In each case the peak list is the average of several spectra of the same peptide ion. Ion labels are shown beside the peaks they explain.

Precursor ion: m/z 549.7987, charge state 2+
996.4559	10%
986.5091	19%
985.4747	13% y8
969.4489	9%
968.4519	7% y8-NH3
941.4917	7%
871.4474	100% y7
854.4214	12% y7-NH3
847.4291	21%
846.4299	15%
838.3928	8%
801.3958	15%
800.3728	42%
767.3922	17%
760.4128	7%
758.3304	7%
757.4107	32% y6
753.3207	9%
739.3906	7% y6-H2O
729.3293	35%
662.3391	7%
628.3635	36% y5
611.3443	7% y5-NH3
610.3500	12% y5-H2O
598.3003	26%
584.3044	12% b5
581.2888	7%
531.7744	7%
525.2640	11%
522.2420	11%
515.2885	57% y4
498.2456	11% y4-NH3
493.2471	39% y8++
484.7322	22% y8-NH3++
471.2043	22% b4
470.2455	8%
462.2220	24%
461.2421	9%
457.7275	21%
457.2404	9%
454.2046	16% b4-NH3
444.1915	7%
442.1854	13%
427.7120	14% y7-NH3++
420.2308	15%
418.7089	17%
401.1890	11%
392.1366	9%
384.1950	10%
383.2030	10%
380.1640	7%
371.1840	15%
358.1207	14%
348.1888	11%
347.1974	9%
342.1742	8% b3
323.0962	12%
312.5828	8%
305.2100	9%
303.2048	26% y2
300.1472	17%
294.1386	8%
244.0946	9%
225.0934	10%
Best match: LNNEIPDKR
Posterior probability: 0.99
Alternative assignments: none found
Formula: C46H79N15O16 | Intensity explained: 44%

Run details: Taxonomy: Zea mays. Ion dissociation was performed by CID.